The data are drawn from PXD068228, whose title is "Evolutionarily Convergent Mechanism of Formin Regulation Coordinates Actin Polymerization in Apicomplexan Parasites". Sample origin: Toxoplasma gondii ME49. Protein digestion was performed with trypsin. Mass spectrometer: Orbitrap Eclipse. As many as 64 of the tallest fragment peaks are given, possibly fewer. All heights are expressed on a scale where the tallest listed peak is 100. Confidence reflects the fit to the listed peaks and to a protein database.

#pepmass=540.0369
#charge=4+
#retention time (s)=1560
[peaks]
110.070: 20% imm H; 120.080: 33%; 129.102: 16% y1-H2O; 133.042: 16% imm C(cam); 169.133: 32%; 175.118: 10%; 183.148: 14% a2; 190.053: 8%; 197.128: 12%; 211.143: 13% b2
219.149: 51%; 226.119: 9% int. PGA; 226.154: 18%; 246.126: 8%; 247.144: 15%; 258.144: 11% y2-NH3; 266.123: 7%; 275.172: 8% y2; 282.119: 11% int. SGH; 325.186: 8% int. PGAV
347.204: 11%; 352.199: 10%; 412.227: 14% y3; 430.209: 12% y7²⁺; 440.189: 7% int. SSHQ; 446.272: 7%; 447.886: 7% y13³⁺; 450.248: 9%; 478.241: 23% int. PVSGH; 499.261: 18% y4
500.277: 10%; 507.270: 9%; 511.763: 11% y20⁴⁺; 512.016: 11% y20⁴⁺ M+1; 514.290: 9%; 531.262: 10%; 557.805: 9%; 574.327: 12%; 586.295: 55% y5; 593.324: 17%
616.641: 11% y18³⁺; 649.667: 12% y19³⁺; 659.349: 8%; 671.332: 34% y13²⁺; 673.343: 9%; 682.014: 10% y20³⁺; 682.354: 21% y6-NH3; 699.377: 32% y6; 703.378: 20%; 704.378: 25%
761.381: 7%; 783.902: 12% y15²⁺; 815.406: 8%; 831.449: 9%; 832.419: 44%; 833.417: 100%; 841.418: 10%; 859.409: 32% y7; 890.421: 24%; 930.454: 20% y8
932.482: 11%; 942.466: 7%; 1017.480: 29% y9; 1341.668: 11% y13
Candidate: LPVSGHPKPGAVSAC[+57.0215]LSSHQK [99%]
Mods: carbamidomethylation on C15
Chemical formula: C93H153N29O28S
Calculated mass: 2156.1161 Da
Mass error: +1.1 ppm
Backbone bonds with an ion: 13 of 20
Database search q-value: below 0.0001
Protein: Uncharacterized protein (TGME49_320030, A0A125YRH1)
Residues: 570-590
Measured neutral mass: 2156.118 Da
Order not fixed by the main ion series: S4-H6, P7-K8, P9-V12, Q20-K21
Likely interfering peptide: FVEEQVATR (2+, m/z 539.78): y1 175.118 | b2 247.144 | y3 347.204 | y4 446.272 | y5 574.327 | y7 832.419